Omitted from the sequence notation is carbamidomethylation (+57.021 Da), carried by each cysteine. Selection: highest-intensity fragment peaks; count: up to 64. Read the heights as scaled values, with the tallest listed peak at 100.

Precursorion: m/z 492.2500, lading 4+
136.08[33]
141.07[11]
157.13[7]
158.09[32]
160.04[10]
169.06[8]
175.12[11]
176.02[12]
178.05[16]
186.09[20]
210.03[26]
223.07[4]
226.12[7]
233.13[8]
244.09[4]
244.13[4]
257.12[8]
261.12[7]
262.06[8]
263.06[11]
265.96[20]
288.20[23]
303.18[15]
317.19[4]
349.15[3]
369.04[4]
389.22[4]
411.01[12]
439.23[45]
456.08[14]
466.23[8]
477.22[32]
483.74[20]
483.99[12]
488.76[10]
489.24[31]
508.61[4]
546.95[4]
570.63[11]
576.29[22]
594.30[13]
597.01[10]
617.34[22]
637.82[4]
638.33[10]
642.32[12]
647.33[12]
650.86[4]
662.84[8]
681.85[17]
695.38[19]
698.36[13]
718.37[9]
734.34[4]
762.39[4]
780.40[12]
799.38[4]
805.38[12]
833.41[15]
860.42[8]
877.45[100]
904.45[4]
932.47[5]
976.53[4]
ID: NAAADKAGQYVPYKGEQR
Probability: 99%
Elemental formula: C85H132N26O28; Precursor mass error: +0.2 ppm; Share of listed intensity explained: 52%; Cleavages seen: 13 of 17; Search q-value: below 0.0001
Fragment matches:
136.08[33] Y immonium
141.07[11] n/a
157.13[7] n/a
158.09[32] a2
160.04[10] n/a
169.06[8] b2-NH3
175.12[11] y1
176.02[12] n/a
178.05[16] n/a
186.09[20] b2
210.03[26] n/a
223.07[4] n/a
226.12[7] n/a
233.13[8] PY-CO internal
244.09[4] n/a
244.13[4] DK internal
257.12[8] b3
261.12[7] PY internal
262.06[8] n/a
263.06[11] n/a
265.96[20] n/a
288.20[23] n/a
303.18[15] y2
317.19[4] n/a
349.15[3] GQY internal
369.04[4] n/a
389.22[4] PYK internal
411.01[12] n/a
439.23[45] y7++
456.08[14] n/a
466.23[8] n/a
477.22[32] n/a
483.74[20] n/a
483.99[12] n/a
488.76[10] y8++
489.24[31] y4
508.61[4] y13+++
546.95[4] y14+++
570.63[11] y15+++
576.29[22] n/a
594.30[13] y16+++
597.01[10] n/a
617.34[22] y5
637.82[4] n/a
638.33[10] n/a
642.32[12] b7
647.33[12] n/a
650.86[4] n/a
662.84[8] y11++
681.85[17] n/a
695.38[19] n/a
698.36[13] y12++
718.37[9] n/a
734.34[4] n/a
762.39[4] n/a
780.40[12] y6
799.38[4] n/a
805.38[12] n/a
833.41[15] n/a
860.42[8] y7-NH3
877.45[100] y7
904.45[4] n/a
932.47[5] n/a
976.53[4] y8

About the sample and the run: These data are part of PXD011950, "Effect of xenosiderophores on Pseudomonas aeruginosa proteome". Species of origin: Pseudomonas aeruginosa PAO1. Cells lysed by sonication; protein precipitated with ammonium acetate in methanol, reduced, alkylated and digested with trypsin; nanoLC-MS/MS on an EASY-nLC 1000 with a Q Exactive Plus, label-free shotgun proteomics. Experimental condition: strain: PAO1; material: cell lysate; medium: iron-starvation medium. The peptides result from digestion with trypsin.